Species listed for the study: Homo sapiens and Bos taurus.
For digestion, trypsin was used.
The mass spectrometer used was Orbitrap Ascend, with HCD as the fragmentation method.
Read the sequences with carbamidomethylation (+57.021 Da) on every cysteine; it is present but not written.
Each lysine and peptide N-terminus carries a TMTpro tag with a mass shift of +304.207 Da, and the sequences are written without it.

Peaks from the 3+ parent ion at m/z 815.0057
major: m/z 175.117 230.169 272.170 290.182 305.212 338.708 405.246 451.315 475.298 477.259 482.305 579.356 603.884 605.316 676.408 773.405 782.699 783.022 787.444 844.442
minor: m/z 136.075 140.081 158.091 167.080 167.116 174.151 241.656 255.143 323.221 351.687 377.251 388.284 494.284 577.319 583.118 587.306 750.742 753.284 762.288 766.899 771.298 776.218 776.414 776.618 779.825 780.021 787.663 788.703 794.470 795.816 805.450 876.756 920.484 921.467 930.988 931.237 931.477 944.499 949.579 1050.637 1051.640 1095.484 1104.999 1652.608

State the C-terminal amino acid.
Residue: arginine (R).

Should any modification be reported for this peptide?
Yep: phosphorylation on S7 and phosphorylation on S9.

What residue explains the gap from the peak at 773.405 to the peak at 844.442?
Subtraction gives 71.037, which matches the residue mass of alanine (A) (71.037).

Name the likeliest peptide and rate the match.
GDQPAAS[Phospho]DS[Phospho]DDDEPPPLPR
Est. probability: 99%

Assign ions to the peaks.
175.117	y1
272.170	y2
482.305	y4
241.656	y4++
579.356	y5
290.182	y5++
676.408	y6
338.708	y6++
805.450	y7
920.484	y8
477.259	b2
605.316	b3
773.405	b5
844.442	b6
158.091	y1-NH3
255.143	y2-NH3
787.444	y7-H2O
587.306	b3-H2O
577.319	a3
405.246	internal-PPPL
305.212	whole tag

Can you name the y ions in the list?
y1, y2, y4, y5, y6, y7 and y8.